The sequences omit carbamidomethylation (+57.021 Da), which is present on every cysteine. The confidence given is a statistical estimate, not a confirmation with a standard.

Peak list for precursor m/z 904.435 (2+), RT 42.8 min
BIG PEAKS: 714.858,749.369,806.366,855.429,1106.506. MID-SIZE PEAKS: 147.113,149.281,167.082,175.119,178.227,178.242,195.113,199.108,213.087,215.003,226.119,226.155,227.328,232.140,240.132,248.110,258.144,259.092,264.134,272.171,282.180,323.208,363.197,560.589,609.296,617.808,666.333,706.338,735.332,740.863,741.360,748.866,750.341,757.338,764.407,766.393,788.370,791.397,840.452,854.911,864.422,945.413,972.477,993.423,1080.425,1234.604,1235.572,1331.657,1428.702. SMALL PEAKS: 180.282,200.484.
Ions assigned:
- 175.12: y1
- 195.11: int PP
- 226.16: int PK
- 282.18: b3-H3PO4
- 323.21: int PPK
- 363.20: y3
- 609.30: y11-NH3(2+)
- 617.81: y11(2+)
- 666.33: y12(2+)
- 706.34: y13-NH3(2+)
- 714.86: y13(2+)
- 749.37: y14-H3PO4(2+)
- 750.34: y7
- 854.91: y15(2+)
- 993.42: y9
- 1106.51: y10
- 1234.60: y11
- 1331.66: y12
- 1428.70: y13
Peptide call: VLS(+79.97)PPKLNEANSDTSR - confident
Chemical formula: C72H123N22O30P
Bonds covered: 9 of 15
Species: Mus musculus
Neutral mass: 1806.855 Da

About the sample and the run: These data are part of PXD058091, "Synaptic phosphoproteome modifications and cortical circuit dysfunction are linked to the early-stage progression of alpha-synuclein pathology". The specimen is from Mus musculus. Recorded for this sample: strain: C57; material: sensorimotor cortex homogenate; treatment: monomeric alpha-synuclein (control); time: 3 months post-injection; extract: phosphopeptide enrichment (PolyMAC). The sample was digested using trypsin. Setup: Orbitrap Fusion Lumos, HCD.